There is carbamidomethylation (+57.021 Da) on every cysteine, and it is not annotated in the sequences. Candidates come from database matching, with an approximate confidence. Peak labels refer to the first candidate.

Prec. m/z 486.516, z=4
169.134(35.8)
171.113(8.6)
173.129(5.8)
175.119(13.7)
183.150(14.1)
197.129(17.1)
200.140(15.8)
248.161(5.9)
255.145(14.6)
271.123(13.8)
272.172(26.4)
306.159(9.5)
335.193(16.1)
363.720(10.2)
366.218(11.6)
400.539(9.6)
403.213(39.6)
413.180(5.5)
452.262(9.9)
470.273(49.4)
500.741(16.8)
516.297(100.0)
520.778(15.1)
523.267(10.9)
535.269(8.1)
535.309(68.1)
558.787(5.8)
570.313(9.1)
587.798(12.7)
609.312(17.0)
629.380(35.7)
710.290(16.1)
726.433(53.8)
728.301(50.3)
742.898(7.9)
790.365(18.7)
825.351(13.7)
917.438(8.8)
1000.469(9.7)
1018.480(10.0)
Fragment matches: y2 +RP (272.17) | y3 +M (403.21) | y4 +L (516.30) | y5 +L (629.38) | y6 +P (726.43) | y6 2+ (363.72) | b2 +AK (200.14) | b9 2+ (523.27) | b10 2+ +A (558.79) | b11 2+ +T (609.31) | y2-NH3 (255.15) | PV-CO internal (169.13) | PV internal (197.13)
Putative IDs:
- AKPVSQM(+15.99)RMATPLLMRP (about even, 60%)
- AKPVSQMRM(+15.99)ATPLLMRP (about even, 40%)
Too few site-determining ions to place the modification firmly.
Protein: H-2 class II histocompatibility antigen gamma chain (Cd74, P04441); Position in protein: 84-100; Organism: Mus musculus

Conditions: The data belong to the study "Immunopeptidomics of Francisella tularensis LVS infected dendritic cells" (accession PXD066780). Proteolytic digestion was not part of the sample preparation. The data come from Q Exactive.